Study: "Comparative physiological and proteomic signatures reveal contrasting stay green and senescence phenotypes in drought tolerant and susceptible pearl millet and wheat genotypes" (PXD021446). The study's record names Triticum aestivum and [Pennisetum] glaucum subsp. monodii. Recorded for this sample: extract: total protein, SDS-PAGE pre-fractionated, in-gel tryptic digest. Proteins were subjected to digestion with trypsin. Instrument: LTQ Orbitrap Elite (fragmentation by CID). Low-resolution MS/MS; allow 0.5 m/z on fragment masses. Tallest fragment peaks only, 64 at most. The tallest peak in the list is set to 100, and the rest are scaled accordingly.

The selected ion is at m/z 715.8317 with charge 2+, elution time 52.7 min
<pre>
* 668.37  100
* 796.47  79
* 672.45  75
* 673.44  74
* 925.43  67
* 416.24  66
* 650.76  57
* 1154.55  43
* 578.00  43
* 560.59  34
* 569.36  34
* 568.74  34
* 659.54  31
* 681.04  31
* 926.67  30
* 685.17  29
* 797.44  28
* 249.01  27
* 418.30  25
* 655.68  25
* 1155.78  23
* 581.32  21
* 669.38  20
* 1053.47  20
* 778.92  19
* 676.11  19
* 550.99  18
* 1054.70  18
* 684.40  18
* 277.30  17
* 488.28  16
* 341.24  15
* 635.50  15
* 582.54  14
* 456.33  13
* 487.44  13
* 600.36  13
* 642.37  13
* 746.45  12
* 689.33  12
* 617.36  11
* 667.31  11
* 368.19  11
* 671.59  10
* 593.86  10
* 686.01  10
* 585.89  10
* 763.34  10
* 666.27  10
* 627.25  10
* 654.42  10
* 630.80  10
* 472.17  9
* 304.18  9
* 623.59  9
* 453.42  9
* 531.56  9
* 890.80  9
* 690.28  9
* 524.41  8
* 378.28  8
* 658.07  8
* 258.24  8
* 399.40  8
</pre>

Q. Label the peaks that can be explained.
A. [(668.37, "y5"), (796.47, "y6"), (925.43, "y7"), (1154.55, "y9"), (578.00, "y9(2+)"), (659.54, "y10(2+)"), (797.44, "y6 13C"), (418.30, "y3"), (581.32, "y4"), (669.38, "y5 13C"), (1053.47, "y8"), (277.30, "b2"), (488.28, "b4-H2O"), (746.45, "b6-NH3"), (617.36, "b5-H2O"), (763.34, "b6"), (304.18, "y2"), (378.28, "b3")]

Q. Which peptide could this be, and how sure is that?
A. IYTQEQSYNER [firm, 99%]